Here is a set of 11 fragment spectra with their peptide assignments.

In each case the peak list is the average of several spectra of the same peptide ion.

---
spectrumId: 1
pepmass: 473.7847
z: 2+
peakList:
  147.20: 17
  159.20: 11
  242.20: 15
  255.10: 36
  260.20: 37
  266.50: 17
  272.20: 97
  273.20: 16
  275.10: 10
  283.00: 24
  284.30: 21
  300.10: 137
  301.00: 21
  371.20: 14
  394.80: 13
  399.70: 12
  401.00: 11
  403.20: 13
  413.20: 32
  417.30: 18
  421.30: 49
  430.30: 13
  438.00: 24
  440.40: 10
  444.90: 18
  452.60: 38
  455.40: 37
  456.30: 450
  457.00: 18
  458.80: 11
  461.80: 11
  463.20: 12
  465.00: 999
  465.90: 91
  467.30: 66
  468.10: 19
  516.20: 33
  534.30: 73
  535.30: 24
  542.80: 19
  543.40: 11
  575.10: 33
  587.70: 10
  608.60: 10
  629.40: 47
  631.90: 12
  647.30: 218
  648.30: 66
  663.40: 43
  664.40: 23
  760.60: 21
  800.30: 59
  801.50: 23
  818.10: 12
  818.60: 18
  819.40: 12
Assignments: a2 (272.20), y2 (284.30), b2 (300.10), b3 (413.20), y3 (421.30), parent-H2O++ (465.00), y4 (534.30), y4 M+1 (535.30), y5-H2O (629.40), y5 (647.30), y5 M+1 (648.30), b5 (663.40), b5 M+1 (664.40), y6 (760.60), b6 (800.30)
Best match: WLILHHK
Estimated probability: 99%
Other candidates: none close
PTMs: none
Monoisotopic mass: 945.5549 Da
Cleavages seen: 6 of 6
Source protein: Cytochrome b5 (CYB5A, P00167)
Protein positions: 27-33

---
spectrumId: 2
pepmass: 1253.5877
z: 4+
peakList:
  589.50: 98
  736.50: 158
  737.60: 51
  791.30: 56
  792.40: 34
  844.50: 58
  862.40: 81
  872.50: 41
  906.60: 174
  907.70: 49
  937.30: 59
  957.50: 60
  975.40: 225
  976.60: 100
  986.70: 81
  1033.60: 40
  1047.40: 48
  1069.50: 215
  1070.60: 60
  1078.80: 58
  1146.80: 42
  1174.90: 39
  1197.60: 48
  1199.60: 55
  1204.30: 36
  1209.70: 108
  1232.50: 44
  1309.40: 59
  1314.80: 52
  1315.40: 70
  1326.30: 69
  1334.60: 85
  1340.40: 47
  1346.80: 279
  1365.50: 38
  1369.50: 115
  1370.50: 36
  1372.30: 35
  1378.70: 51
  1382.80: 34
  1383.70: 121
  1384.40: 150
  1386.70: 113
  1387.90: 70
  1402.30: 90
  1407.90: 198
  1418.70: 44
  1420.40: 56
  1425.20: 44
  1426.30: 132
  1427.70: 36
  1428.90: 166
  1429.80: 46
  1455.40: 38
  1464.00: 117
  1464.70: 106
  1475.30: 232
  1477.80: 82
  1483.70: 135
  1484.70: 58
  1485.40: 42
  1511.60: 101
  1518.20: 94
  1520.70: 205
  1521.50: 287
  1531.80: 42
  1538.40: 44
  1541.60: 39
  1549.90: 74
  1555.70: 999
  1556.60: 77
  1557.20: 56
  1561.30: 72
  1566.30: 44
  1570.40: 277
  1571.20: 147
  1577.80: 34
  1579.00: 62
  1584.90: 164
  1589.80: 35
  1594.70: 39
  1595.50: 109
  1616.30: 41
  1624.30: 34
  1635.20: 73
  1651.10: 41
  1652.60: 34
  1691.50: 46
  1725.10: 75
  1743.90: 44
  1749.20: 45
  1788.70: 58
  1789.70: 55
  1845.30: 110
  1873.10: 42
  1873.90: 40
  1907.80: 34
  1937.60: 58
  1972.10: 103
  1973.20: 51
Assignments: y5 (589.50), y6 (736.50), y6 M+1 (737.60), b8 (791.30), b8 M+1 (792.40), b9 (862.40), y8 (906.60), y8 M+1 (907.70), b10-H2O (957.50), b10 (975.40), b10 M+1 (976.60), y17++ (986.70), y9 (1069.50), y9 M+1 (1070.60), b13 (1314.80), y36+++ (1384.40), y12 (1386.70), y37+++ (1407.90), b14 (1427.70), b26++ (1428.90), b27++ (1464.00), y40+++ (1483.70), b28++ (1520.70), b42+++ (1555.70), b29++ (1570.40), y43+++ (1595.50), y15 (1743.90), b36++ or y17 (1972.10)
Best match: DIDGYGGIALPELIC(+57.02)TMFHTSGYDTQAIVENNESTEYGLFQISNK
Estimated probability: 98%
Other candidates: none close
PTMs: carbamidomethylation on C15
Monoisotopic mass: 5010.3216 Da
Cleavages seen: 18 of 44
Source protein: Alpha-lactalbumin (LALBA, P00709)
Protein positions: 33-77

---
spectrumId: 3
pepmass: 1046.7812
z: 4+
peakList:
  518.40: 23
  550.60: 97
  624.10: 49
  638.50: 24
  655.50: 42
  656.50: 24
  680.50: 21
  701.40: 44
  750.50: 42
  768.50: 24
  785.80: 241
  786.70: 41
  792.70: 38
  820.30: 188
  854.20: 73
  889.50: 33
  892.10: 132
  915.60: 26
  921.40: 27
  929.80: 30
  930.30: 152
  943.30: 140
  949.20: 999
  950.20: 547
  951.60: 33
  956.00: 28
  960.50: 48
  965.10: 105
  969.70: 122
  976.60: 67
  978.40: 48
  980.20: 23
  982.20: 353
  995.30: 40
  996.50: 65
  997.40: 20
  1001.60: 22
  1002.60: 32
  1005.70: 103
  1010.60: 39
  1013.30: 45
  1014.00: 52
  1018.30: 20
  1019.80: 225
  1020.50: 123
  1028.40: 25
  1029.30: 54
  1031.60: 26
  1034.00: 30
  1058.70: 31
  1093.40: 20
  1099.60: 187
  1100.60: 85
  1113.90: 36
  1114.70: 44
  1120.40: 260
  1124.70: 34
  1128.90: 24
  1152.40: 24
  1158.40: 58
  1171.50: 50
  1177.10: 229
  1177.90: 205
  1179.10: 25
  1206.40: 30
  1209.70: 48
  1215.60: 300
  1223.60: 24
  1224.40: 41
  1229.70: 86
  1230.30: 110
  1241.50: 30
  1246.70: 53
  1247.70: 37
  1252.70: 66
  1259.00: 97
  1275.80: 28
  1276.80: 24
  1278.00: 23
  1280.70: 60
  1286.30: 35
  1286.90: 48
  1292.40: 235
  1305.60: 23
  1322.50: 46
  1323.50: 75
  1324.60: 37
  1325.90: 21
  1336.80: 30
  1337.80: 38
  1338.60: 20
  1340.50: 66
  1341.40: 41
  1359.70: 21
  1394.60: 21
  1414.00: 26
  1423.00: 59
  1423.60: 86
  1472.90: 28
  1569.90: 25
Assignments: y4 (518.40), y9++ (550.60), y5 (655.50), y6 (768.50), y13++ (785.80), y20+++ (820.30), y22+++ (892.10), y7 (915.60), y24+++ (949.20), y25+++ (982.20), y8 (1002.60), b8 (1013.30), y26+++ (1019.80), y9 (1099.60), y9 M+1 (1100.60), y18++ (1124.70), y30+++ (1177.10), y31+++ (1215.60), y20++ or y10-NH3 (1229.70), b10 (1241.50), y10 (1246.70), y10 M+1 (1247.70), y33+++ (1292.40), b11 (1340.50), b11 M+1 (1341.40), y11 (1359.70), y12 (1472.90), y13 (1569.90)
Best match: FYTEDGNWDLVGNNTPIFFIRDPILFPSFIHSQKR
Estimated probability: 99%
Other candidates: none close
PTMs: none
Monoisotopic mass: 4183.0956 Da
Cleavages seen: 20 of 34
Source protein: Catalase (CAT, P04040)
Protein positions: 136-170

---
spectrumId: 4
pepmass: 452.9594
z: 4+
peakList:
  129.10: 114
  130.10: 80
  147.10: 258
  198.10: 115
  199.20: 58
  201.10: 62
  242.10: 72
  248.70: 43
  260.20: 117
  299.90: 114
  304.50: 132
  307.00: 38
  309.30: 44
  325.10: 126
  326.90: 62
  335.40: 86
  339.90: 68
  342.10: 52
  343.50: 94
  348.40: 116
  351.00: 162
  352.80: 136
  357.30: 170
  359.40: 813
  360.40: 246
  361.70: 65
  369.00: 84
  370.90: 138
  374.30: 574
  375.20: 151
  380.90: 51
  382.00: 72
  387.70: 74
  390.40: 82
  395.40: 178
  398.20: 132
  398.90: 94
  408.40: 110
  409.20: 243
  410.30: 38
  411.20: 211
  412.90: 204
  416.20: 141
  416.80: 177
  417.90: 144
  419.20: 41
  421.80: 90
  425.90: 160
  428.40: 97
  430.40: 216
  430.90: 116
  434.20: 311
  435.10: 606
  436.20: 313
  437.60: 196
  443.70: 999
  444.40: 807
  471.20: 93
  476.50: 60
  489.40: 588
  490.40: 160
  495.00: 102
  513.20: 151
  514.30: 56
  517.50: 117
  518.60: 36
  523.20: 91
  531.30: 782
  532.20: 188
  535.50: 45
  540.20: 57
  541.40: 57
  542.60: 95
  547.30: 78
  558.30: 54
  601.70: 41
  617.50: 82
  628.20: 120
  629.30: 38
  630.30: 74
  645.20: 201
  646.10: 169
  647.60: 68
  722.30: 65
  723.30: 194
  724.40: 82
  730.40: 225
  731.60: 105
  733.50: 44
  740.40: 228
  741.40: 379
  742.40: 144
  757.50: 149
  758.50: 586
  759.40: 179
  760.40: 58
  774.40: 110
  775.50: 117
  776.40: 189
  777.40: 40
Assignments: b3-H2O (242.10), b3 (260.20), b4-H2O or y4-H2O (398.20), y9++ (408.40), y4 or b4 (416.20), b7 (723.30), b7 M+1 (724.40), y8-H2O (740.40), y8 (758.50), y8 M+1 (759.40), b17++ (774.40), y16++ (775.50)
Best match: SGDRSGYSSPGSPGTPGSR
Estimated probability: 90%
Other candidates: none close
PTMs: none
Monoisotopic mass: 1807.8085 Da
Cleavages seen: 5 of 18
Source protein: Microtubule-associated protein tau (MAPT, P10636)
Protein positions: 508-526

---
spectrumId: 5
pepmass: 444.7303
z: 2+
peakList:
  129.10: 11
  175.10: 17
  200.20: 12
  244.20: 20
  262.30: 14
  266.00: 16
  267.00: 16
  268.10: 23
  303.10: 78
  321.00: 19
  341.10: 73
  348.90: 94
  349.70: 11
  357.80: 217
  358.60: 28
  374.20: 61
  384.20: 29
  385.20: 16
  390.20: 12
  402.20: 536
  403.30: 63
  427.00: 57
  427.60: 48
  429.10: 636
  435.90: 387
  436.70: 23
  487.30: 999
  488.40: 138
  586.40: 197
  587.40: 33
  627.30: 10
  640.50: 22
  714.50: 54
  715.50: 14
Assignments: b3 (303.10), y6-H2O++ (348.90), y6++ (357.80), a4 (374.20), b4-H2O (384.20), y3 (390.20), b4 (402.20), b4 M+1 (403.30), parent-H2O++ (435.90), y4 (487.30), y4 M+1 (488.40), y5 (586.40), y5 M+1 (587.40), b6 (627.30)
Best match: SSQVPQSR
Estimated probability: 99%
Other candidates: none close
PTMs: none
Monoisotopic mass: 887.4461 Da
Cleavages seen: 5 of 7
Source protein: Alpha-lactalbumin (LALBA, P00709)
Protein positions: 82-89

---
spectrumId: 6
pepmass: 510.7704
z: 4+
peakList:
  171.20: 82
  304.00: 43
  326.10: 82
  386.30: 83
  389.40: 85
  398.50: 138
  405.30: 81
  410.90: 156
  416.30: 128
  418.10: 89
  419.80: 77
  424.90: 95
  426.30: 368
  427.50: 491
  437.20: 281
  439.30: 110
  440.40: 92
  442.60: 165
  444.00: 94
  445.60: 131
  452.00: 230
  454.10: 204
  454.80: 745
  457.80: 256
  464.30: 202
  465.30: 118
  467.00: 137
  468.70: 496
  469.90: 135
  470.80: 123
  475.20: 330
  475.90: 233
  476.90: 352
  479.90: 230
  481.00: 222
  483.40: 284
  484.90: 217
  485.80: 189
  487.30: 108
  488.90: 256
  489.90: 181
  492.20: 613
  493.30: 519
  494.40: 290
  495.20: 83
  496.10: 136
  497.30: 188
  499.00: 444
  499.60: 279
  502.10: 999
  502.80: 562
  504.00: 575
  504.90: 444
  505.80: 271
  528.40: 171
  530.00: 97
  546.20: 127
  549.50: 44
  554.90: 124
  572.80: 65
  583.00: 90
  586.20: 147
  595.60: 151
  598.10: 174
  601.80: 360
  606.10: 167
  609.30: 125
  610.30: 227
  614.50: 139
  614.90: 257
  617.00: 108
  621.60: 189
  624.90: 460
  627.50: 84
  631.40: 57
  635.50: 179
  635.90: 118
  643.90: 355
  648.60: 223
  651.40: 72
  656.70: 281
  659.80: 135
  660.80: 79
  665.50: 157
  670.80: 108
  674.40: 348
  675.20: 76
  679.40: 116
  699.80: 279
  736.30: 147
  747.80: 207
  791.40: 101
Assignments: b2 (171.20), b8++ (454.80), y7++ (468.70)
Best match: LGPNYLHIPVNC(+57.02)PYRAR
Estimated probability: 85%
Other candidates: none close
PTMs: carbamidomethylation on C12
Monoisotopic mass: 2039.0523 Da
Cleavages seen: 3 of 16
Source protein: Catalase (CAT, P04040)
Protein positions: 366-382

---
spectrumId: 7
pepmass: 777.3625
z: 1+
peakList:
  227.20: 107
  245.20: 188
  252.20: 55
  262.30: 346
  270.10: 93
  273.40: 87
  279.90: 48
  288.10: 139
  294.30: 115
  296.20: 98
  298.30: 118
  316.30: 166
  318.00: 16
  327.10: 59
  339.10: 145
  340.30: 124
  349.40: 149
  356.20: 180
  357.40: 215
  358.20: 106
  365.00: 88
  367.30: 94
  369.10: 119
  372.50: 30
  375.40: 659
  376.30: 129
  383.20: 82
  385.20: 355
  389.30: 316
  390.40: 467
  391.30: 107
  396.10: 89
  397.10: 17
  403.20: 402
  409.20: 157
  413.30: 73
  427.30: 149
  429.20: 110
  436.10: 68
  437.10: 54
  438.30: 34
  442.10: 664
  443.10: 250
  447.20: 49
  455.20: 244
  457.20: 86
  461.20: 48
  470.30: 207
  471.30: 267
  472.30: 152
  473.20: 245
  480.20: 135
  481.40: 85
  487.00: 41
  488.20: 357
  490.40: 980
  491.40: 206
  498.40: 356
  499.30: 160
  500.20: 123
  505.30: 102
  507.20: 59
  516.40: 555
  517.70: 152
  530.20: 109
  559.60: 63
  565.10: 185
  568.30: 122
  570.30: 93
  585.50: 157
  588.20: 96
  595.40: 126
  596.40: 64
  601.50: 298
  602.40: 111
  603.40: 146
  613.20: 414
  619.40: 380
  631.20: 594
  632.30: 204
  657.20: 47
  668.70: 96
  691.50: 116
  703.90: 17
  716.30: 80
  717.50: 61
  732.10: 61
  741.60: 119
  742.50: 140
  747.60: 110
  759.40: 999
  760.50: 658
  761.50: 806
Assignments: y2 (262.30), y3 (375.40), y3 M+1 (376.30), b4-H2O (385.20), b4 (403.20), y4 (490.40), y4 M+1 (491.40), b5-H2O (498.40), b5-H2O M+1 (499.30), b5 (516.40), a6 (603.40), y5 (619.40), parent-H2O (759.40)
Best match: SAEDLDK
Estimated probability: 99%
Other candidates: none close
PTMs: none
Monoisotopic mass: 776.3552 Da
Cleavages seen: 4 of 6

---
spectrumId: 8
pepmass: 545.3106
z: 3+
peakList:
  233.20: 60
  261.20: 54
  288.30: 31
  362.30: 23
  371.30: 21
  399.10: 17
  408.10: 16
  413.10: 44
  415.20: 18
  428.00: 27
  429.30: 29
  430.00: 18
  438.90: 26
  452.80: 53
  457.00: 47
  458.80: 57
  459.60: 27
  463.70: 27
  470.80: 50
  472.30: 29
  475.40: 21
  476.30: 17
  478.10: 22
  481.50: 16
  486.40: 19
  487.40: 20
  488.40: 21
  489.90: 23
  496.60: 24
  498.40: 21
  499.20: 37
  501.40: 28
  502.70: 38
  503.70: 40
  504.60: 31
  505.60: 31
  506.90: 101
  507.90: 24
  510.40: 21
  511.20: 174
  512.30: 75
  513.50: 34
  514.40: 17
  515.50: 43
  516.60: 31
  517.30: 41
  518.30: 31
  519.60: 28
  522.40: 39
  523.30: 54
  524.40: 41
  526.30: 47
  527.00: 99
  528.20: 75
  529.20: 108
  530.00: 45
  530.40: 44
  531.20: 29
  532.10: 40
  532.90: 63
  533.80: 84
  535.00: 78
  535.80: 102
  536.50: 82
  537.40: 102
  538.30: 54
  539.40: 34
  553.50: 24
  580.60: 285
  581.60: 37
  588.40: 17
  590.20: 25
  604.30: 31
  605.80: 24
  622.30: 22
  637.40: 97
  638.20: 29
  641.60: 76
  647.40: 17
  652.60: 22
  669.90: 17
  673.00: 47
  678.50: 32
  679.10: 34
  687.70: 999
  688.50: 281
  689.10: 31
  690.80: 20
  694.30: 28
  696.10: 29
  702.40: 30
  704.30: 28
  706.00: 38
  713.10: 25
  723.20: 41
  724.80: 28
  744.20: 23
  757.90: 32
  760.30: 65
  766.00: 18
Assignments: b2 (261.20), y2 (288.30), b3 (362.30), y9++ (506.90), y10++ (580.60), b5 (622.30), y12++ (687.70)
Best match: FITIFGTRSVSHLR
Estimated probability: 99%
Other candidates: none close
PTMs: none
Monoisotopic mass: 1632.9100 Da
Cleavages seen: 5 of 13
Source protein: Annexin A5 (ANXA5, P08758)
Protein positions: 194-207

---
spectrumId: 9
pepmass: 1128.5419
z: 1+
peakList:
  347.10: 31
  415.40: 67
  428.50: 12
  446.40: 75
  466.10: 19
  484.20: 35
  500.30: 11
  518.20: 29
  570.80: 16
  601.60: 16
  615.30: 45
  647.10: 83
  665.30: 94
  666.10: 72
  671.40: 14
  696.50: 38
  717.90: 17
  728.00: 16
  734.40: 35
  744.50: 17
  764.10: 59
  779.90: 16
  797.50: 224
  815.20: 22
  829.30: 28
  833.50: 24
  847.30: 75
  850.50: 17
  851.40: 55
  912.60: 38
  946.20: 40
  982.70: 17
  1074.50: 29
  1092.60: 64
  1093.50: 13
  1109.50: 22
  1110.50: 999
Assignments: b6-H2O (665.30), y6 (696.50), y7 (797.50), b8-H2O (851.40), y8 (912.60), parent-H2O (1110.50)
Best match: ESDTSYVSLK
Estimated probability: 99%
Other candidates: none close
PTMs: none
Monoisotopic mass: 1127.5346 Da
Cleavages seen: 3 of 9
Source protein: C-reactive protein (CRP, P02741)
Protein positions: 32-41

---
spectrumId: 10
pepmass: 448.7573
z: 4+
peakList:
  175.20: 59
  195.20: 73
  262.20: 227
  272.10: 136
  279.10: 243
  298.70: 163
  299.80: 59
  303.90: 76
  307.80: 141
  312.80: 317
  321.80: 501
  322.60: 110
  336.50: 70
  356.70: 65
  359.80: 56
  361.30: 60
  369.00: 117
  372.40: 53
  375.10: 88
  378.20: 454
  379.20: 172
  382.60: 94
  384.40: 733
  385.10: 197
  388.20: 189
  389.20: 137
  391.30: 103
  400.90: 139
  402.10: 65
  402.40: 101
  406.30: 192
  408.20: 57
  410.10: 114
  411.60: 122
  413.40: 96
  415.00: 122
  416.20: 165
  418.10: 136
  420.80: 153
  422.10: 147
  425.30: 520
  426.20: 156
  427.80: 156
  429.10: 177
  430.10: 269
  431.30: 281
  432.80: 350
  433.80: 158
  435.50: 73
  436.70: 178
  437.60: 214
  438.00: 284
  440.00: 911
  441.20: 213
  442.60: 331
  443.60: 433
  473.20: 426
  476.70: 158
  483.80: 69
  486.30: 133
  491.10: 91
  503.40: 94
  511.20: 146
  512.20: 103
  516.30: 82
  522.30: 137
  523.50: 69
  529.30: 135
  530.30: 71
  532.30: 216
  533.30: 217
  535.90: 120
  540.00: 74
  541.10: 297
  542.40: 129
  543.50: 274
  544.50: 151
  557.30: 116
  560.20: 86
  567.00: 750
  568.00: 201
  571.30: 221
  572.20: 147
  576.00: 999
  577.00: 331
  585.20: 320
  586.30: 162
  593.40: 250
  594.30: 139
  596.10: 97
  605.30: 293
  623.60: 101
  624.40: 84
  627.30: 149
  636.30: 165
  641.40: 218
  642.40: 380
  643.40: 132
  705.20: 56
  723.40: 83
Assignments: b6++ (321.80), y3 (372.40), y10+++ (384.40), b8++ (420.80), b5 (529.30), y10++ (576.00), b6 (642.40), b6 M+1 (643.40)
Best match: SRTPSLPTPPTREPKK
Estimated probability: 95%
Other candidates: none close
PTMs: none
Monoisotopic mass: 1791.0003 Da
Cleavages seen: 4 of 15
Source protein: Microtubule-associated protein tau (MAPT, P10636)
Protein positions: 527-542

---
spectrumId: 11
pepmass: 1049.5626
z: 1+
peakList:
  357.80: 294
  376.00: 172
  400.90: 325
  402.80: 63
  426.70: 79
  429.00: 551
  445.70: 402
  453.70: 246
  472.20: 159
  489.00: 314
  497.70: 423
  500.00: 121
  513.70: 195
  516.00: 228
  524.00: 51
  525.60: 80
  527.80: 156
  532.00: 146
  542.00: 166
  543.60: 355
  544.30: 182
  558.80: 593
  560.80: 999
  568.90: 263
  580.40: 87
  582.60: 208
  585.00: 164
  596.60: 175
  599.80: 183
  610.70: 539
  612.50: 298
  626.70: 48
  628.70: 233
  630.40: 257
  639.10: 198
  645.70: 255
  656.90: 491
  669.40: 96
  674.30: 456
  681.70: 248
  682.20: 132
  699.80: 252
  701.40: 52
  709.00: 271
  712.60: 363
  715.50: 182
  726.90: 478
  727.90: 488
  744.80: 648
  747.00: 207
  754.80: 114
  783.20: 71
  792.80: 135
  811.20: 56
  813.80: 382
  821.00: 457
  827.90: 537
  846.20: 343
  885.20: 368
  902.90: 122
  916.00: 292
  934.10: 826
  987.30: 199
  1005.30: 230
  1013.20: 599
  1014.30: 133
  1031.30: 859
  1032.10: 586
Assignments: y4 or b3 (376.00), y5 (489.00), y6-H2O (542.00), y7 or b6 (674.30), y8 (821.00), b8 (846.20), b9-H2O (885.20), y9 (934.10), parent-H2O (1031.30)
Best match: DLFNAIATGK
Estimated probability: 98%
Other candidates: none close
PTMs: none
Monoisotopic mass: 1048.5553 Da
Cleavages seen: 4 of 9
Source protein: Catalase (CAT, P04040)
Protein positions: 264-273

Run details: The analysed material came from Homo sapiens. Fragmentation was carried out by CID. Expect fragment mass errors of up to 0.5 m/z.